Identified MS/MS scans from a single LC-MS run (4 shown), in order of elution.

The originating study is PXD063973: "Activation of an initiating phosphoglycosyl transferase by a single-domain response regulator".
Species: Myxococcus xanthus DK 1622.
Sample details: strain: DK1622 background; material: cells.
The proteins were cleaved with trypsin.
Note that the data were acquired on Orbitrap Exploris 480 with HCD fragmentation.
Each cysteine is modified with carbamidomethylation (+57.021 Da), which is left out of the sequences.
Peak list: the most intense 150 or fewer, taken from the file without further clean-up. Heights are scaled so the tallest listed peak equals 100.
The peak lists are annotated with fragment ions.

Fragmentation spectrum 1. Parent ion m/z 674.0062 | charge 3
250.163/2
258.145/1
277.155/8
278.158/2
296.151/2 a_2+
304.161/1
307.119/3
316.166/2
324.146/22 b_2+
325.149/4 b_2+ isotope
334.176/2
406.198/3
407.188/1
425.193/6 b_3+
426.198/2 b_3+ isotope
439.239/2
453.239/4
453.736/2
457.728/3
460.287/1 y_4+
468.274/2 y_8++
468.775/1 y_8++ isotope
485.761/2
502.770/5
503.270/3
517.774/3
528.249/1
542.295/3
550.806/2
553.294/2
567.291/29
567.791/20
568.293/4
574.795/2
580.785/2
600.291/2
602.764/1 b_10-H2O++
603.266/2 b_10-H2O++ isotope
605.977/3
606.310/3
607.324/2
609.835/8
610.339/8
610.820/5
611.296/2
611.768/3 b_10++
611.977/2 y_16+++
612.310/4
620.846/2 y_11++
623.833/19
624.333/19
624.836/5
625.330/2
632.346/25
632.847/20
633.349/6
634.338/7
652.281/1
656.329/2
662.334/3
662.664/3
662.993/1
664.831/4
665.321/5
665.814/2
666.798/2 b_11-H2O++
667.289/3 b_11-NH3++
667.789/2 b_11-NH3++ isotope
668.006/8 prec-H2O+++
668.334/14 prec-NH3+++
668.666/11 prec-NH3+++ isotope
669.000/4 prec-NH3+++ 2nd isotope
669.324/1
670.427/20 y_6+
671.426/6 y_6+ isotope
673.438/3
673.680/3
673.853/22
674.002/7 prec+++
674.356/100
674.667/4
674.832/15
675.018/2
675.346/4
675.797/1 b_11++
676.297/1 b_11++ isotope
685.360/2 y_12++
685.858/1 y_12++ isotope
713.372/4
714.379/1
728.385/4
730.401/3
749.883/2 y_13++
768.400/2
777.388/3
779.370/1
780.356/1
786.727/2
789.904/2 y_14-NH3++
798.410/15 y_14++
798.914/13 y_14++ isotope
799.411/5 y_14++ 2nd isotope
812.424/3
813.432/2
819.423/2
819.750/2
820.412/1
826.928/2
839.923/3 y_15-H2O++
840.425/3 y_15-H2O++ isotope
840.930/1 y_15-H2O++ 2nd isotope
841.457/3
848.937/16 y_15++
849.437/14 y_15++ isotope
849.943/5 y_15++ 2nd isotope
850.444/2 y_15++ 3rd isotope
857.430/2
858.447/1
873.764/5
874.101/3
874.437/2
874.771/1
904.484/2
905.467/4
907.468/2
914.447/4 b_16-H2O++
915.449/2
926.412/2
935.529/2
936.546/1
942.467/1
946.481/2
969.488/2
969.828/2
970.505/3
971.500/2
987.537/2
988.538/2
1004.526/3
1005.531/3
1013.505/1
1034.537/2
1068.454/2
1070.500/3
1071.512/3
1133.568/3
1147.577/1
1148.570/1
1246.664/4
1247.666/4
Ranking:
1. WHTPEETGFHQPILTAR - 99%

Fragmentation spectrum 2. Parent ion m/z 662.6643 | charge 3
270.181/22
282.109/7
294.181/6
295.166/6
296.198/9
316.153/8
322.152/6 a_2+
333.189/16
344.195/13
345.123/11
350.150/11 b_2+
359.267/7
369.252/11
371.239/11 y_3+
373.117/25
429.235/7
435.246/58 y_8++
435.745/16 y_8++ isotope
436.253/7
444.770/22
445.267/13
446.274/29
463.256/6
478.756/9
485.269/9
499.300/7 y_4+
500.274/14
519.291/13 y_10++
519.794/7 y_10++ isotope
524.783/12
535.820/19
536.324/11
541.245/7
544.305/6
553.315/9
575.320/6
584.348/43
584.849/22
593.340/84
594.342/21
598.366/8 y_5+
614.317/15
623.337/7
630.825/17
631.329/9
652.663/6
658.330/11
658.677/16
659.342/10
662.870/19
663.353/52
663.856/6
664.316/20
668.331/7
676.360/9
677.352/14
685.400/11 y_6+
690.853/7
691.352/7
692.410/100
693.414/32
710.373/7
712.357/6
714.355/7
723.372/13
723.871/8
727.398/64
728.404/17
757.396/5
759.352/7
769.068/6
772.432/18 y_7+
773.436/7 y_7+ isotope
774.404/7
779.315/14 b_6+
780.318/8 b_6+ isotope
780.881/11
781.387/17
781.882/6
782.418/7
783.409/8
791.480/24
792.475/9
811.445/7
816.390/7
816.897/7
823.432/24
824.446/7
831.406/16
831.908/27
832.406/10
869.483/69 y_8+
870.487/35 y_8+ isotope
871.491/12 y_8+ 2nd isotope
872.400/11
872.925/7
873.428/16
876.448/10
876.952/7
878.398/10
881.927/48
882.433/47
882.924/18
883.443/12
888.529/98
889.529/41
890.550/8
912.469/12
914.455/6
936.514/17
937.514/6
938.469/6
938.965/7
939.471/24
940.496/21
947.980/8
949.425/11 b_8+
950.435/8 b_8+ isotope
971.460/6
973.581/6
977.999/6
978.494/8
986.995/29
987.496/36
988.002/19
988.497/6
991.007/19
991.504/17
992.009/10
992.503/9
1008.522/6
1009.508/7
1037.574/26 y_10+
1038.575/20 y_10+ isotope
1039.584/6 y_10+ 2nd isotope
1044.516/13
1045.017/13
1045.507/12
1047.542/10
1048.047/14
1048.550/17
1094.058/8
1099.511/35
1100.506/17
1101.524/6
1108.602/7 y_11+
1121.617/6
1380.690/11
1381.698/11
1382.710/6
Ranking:
1. YWWDGAVAPAPSSVQPVR - 99%
Probable second peptide in the scan: FTLTVDPLTTDADEKEHTFELVK (4+, m/z 663.09): y_3+ 359.267, b_4+ 463.256, b_6+ 677.352, b_7+ 774.404

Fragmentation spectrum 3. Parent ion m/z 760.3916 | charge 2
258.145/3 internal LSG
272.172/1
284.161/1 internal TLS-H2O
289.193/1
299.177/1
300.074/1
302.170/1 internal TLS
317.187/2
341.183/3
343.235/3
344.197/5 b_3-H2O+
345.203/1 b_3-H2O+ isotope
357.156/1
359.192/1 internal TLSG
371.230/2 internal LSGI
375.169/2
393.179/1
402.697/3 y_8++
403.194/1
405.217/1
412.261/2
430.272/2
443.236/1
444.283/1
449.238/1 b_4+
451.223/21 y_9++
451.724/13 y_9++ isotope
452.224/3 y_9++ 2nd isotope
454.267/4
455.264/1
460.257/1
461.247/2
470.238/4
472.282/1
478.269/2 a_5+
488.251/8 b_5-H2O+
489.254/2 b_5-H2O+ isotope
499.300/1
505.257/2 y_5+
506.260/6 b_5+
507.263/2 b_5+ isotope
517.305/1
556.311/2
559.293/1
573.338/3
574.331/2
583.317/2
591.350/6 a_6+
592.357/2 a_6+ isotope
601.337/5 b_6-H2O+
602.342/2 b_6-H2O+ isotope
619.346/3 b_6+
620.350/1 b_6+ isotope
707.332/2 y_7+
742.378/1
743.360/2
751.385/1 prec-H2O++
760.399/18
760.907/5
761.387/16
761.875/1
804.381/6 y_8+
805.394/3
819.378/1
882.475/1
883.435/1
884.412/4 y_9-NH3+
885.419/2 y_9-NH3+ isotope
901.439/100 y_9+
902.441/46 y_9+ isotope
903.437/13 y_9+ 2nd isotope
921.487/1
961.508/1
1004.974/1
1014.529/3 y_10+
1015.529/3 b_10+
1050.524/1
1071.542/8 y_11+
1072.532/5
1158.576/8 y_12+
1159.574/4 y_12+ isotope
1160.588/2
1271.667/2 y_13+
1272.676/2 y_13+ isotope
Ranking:
1. FTLSGIPPMAAGMAR - 99%

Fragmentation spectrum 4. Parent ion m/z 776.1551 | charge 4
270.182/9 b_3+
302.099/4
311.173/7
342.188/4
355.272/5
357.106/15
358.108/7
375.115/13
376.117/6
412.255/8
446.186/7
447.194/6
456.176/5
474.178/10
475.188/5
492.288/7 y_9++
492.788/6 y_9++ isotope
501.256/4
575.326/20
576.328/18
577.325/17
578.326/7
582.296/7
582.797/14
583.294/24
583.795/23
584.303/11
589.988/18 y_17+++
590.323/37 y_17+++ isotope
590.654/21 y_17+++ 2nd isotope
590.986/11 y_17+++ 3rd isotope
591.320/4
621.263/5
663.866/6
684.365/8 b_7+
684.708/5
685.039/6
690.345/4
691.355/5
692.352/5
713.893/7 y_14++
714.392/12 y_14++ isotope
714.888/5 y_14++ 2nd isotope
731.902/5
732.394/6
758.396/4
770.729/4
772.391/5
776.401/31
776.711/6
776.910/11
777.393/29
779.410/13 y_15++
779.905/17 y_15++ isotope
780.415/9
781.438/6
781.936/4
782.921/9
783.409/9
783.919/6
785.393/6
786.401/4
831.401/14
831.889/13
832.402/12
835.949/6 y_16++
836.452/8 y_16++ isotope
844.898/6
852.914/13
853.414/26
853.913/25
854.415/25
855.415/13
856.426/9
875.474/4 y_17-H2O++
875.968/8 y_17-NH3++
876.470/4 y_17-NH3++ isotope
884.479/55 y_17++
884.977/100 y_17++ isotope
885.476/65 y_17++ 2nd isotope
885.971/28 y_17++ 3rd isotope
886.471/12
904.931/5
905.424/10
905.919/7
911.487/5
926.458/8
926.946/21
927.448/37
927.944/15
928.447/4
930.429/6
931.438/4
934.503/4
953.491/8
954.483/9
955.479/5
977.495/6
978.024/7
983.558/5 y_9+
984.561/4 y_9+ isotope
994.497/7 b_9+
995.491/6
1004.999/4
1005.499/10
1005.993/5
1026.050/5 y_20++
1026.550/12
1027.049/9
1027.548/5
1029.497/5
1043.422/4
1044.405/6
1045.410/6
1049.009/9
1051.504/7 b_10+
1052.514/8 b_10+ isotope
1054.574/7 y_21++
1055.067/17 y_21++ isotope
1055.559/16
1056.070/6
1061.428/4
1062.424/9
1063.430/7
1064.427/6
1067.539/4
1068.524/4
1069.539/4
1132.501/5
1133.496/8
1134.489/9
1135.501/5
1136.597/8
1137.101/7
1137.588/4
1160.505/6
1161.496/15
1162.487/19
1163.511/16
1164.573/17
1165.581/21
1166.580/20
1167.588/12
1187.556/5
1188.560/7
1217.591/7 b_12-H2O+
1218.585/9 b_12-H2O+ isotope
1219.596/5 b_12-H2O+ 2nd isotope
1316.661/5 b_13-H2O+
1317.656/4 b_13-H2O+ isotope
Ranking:
1. VGLLDADFYGPSVPLMTGLGDKRPVSPDGK - 90%